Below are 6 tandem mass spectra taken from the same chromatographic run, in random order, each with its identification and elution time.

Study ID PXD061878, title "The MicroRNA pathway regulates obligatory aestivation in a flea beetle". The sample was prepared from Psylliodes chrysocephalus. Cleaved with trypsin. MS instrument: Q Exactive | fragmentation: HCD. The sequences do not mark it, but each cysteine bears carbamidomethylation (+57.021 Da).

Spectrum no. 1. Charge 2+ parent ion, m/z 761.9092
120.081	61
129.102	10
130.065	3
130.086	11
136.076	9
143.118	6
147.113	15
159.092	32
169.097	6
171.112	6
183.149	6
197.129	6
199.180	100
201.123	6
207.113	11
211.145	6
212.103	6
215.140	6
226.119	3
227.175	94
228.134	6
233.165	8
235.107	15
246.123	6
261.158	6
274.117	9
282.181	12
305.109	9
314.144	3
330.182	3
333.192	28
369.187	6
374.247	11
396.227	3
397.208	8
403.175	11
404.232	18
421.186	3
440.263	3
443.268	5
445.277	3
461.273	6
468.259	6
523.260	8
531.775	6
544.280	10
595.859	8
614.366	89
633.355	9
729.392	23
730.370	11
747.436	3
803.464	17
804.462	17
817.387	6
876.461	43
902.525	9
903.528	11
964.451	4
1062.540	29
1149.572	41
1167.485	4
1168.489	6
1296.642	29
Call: LLFSWFDPLAWK
Confidence in the match: confident
Peak identities: imm. F at 120.081; y1-H2O at 129.102; y1-NH3 at 130.086; y1 at 147.113; imm. W at 159.092; internal PL-CO at 183.149; a2 at 199.180; internal FS-CO at 207.113; internal PL at 211.145; b2 at 227.175; internal LF-CO at 233.165; internal FS at 235.107; internal SW-CO at 246.123; internal LF at 261.158; internal SW at 274.117; internal PLA at 282.181; y2 at 333.192; b3 at 374.247; internal DPLA at 397.208; internal FSW-H2O at 403.175; y3 at 404.232; internal FSW at 421.186; b4-H2O at 443.268; b4 at 461.273; internal PLAW at 468.259; y8-NH3++ at 523.260; y8++ at 531.775; y5 at 614.366; y6 at 729.392; y7 at 876.461; y8 at 1062.540; y9 at 1149.572; y10 at 1296.642
Eluted at 88.8 min

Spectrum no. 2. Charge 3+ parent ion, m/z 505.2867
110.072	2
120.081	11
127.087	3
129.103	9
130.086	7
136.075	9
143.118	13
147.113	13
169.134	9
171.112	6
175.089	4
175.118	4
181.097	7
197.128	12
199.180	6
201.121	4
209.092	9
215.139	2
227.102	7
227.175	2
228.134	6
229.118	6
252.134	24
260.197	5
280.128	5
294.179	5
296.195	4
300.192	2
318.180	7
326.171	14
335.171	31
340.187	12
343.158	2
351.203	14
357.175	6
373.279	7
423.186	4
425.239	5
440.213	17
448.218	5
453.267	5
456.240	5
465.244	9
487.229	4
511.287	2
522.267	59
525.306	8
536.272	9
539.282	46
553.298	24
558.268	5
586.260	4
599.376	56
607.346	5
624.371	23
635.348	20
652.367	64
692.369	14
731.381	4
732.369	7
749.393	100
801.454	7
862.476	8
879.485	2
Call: VPVENLLGGLGNGFK
Confidence in the match: confident
Peak identities: imm. F at 120.081; y1-H2O at 129.103; y1-NH3 at 130.086; internal LG-CO at 143.118; y1 at 147.113; a2 at 169.134; internal LG at 171.112; b2 at 197.128; internal LL-CO at 199.180; internal VE-CO at 201.121; internal LL at 227.175; internal NL at 228.134; internal VE at 229.118; y2 at 294.179; b3 at 296.195; y6++ at 318.180; internal PVE at 326.171; internal VEN at 343.158; y3 at 351.203; internal ENL at 357.175; b4 at 425.239; internal PVEN at 440.213; y4-NH3 at 448.218; y4 at 465.244; a5 at 511.287; y5 at 522.267; b5 at 539.282; internal PVENL at 553.298; a6 at 624.371; y6 at 635.348; b6 at 652.367; y7 at 692.369; y8-NH3 at 732.369; y8 at 749.393; y9 at 862.476; b9 at 879.485
Eluted at 65.7 min

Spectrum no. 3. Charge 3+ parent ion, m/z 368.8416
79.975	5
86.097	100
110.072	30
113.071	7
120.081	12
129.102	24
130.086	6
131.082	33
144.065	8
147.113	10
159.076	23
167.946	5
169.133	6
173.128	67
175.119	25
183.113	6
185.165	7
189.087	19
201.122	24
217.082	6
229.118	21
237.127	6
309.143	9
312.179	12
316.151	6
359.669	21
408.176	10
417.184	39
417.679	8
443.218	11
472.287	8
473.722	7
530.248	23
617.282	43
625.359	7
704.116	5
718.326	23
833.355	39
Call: ASIDTSSMHR
Confidence in the match: confident
Peak identities: imm. L/I at 86.097; imm. H at 110.072; a2 at 131.082; b2 at 159.076; internal SI-CO at 173.128; y1 at 175.119; internal SI-H2O at 183.113; internal TS at 189.087; internal SI at 201.122; internal DT at 217.082; internal ID at 229.118; y5++ at 309.143; y2 at 312.179; y8+++ at 316.151; y6++ at 359.669; y7-H2O++ at 408.176; y7++ at 417.184; y3 at 443.218; y8++ at 473.722; y4 at 530.248; y5 at 617.282; y6 at 718.326; y7 at 833.355
Eluted at 15.3 min

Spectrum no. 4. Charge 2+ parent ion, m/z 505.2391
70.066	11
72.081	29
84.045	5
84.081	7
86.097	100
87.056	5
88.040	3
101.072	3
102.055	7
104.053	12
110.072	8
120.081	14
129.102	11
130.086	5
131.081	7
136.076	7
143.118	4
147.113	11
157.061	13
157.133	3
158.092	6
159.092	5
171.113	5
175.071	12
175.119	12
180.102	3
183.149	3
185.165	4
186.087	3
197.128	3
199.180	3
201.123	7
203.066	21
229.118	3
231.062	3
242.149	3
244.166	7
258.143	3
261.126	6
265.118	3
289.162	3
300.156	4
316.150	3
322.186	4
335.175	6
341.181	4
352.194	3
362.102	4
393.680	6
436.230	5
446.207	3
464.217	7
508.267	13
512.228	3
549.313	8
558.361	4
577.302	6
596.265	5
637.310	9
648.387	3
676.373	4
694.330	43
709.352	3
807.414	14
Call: SDLGEWFR
Confidence in the match: confident
Peak identities: imm. E-H2O at 84.045; imm. L/I at 86.097; imm. D at 88.040; imm. E at 102.055; imm. F at 120.081; internal LG-CO at 143.118; y1-NH3 at 158.092; imm. W at 159.092; internal LG at 171.113; a2 at 175.071; y1 at 175.119; internal DL-CO at 201.123; b2 at 203.066; internal DL at 229.118; internal LGE at 300.156; b3 at 316.150; y2 at 322.186; y3 at 508.267; y4 at 637.310; y5 at 694.330; y6 at 807.414
Likely also present: TLHDELEVIEGMK (3+), giving y1 at 147.113; y3 at 335.175; y4 at 464.217; y5 at 577.302; b5 at 596.265; y6 at 676.373; b6 at 709.352
Eluted at 50.1 min

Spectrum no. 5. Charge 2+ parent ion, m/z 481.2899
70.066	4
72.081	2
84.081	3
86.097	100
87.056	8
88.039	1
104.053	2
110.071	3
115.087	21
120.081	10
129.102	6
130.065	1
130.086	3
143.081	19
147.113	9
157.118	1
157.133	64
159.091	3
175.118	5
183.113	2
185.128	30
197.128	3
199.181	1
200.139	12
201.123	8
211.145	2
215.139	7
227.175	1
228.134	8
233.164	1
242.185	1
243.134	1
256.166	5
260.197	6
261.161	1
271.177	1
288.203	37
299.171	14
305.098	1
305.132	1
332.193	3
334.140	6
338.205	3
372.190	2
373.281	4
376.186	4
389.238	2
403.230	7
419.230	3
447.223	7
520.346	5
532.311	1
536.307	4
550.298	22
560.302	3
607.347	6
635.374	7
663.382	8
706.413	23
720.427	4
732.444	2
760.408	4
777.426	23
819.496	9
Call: AAIADFLLK
Confidence in the match: confident
Peak identities: imm. K-NH3 at 84.081; imm. L/I at 86.097; imm. D at 88.039; a2 at 115.087; imm. F at 120.081; y1-H2O at 129.102; y1-NH3 at 130.086; b2 at 143.081; y1 at 147.113; y2-H2O at 242.185; b3 at 256.166; y2 at 260.197; internal ADF at 334.140; y3 at 373.281; internal DFL at 376.186; internal IADF at 447.223; y4 at 520.346; y5 at 635.374; y6 at 706.413; y7 at 819.496
Eluted at 57.3 min

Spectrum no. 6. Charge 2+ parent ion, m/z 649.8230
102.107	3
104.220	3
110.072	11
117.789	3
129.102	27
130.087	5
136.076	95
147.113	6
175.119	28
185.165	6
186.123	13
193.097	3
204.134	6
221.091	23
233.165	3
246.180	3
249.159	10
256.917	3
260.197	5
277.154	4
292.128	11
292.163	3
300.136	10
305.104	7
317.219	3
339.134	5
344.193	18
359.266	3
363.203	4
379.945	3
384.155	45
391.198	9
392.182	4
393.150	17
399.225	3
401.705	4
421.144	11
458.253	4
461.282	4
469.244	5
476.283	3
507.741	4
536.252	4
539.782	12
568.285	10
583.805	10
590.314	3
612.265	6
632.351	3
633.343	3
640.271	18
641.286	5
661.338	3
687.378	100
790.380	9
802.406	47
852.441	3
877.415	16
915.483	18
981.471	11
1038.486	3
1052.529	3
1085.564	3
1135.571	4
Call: YGYIDPEGTKR
Confidence in the match: confident
Peak identities: imm. Y at 136.076; y1 at 175.119; a2 at 193.097; b2 at 221.091; internal YI-CO at 249.159; internal YI at 277.154; y6++ at 344.193; b3 at 384.155; internal YID at 392.182; y7++ at 401.705; y8++ at 458.253; y4 at 461.282; y9++ at 539.782; y10++ at 568.285; b5 at 612.265; y6 at 687.378; y7 at 802.406; y8 at 915.483; y10 at 1135.571
Eluted at 19.8 min